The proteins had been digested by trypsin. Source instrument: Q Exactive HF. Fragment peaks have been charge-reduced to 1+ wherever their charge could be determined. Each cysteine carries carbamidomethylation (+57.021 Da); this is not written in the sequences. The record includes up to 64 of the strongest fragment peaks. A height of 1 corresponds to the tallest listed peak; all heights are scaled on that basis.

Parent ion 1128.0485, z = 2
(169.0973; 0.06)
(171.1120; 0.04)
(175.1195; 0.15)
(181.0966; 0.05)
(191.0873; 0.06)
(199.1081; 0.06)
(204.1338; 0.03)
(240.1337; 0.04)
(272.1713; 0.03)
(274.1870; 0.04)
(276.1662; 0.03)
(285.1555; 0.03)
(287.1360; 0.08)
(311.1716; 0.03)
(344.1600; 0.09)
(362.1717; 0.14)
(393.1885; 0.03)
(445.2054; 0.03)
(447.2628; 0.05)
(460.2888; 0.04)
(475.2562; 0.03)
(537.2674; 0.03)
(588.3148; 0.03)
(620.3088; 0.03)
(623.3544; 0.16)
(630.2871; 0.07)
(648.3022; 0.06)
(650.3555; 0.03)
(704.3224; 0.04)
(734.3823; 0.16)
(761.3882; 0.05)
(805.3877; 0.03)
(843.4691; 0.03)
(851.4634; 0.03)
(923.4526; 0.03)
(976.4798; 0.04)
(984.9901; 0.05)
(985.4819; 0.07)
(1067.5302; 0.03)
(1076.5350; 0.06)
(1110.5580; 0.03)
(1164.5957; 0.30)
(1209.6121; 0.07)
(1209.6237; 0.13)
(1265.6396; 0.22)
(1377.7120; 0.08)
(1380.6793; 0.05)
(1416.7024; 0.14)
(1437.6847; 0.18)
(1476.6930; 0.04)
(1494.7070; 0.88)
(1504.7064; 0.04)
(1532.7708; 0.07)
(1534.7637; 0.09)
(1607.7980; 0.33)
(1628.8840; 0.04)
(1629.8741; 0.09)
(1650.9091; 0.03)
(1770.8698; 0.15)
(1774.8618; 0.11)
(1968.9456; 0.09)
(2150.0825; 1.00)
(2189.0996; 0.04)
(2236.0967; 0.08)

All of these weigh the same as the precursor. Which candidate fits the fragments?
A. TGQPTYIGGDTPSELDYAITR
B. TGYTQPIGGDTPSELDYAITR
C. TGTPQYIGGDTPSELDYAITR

Result: A, TGQPTYIGGDTPSELDYAITR. Matched b and y ions stand at 18 for A, 14 for B and 15 for C.

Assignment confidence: 99%
Assignments: 171.1120: int IG | 175.1195: y1 | 181.0966: int PT-H2O | 199.1081: int PT | 276.1662: y2 | 287.1360: b3 | 344.1600: int PTY-H2O | 362.1717: int PTY | 460.2888: y4 | 475.2562: int PTYI | 620.3088: a6 | 623.3544: y5 | 630.2871: b6-H2O | 648.3022: b6 | 761.3882: b7 | 851.4634: y7 | 976.4798: y18-NH3++ | 984.9901: y18++ | 1067.5302: y9 | 1164.5957: y10 | 1265.6396: y11 | 1380.6793: y12 | 1437.6847: y13 | 1476.6930: y14-H2O | 1494.7070: y14 | 1607.7980: y15 | 1770.8698: y16 | 1968.9456: y18